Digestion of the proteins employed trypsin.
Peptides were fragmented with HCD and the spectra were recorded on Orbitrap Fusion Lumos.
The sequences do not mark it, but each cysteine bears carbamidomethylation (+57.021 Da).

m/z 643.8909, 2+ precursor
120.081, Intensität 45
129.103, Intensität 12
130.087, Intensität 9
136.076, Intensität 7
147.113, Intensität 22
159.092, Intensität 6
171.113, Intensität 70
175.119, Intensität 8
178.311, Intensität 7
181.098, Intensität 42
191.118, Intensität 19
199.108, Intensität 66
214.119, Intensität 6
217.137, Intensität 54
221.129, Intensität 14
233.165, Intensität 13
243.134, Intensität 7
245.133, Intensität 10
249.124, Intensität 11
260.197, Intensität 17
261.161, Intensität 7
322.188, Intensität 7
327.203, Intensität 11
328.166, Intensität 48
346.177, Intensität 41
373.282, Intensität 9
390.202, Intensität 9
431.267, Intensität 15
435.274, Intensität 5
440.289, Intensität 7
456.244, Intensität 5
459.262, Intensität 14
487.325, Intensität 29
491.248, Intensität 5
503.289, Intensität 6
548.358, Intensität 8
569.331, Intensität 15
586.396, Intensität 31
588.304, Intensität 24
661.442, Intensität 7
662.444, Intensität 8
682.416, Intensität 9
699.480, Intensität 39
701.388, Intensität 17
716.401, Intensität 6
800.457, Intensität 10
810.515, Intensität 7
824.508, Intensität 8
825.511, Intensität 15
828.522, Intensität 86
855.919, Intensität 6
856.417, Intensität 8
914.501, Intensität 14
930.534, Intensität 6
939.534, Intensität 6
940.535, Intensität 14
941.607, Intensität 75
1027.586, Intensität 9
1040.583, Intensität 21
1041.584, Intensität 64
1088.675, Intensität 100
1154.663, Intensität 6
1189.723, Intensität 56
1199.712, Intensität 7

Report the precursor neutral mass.
Using (m/z − 1.00728) × 2, the mass is 1285.767 Da.

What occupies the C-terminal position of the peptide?
It is lysine (K).

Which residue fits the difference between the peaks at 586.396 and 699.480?
For a gap of 113.084, the match is leucine or isoleucine (L/I), with residue mass 113.084.

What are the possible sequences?
PTFLEIVNLLK
Estimated confidence: very high, 99%

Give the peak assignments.
y9 1088.68
y7 828.52
y8 941.61
a2 171.11
b2 199.11
y10 1189.72
b3-H2O 328.17
imm F 120.08
b2-H2O 181.10
b3 346.18
y6 699.48
y5 586.40
y4 487.33
b5 588.30
y1 147.11
b6 701.39
y2 260.20
a4 431.27
b4 459.26
b8 914.50
internal-TF-CO 221.13
internal-FL-CO 233.17
y1-H2O 129.10
internal-IVN 327.20
internal-TF 249.12
b7 800.46
internal-FLE 390.20
y1-NH3 130.09
y3 373.28
b9 1027.59
internal-FL 261.16
internal-LE 243.13
y7-H2O 810.52
internal-IVNL 440.29
internal-FLEI 503.29
internal-VN 214.12
internal-TFLE 491.25
internal-EIVN 456.24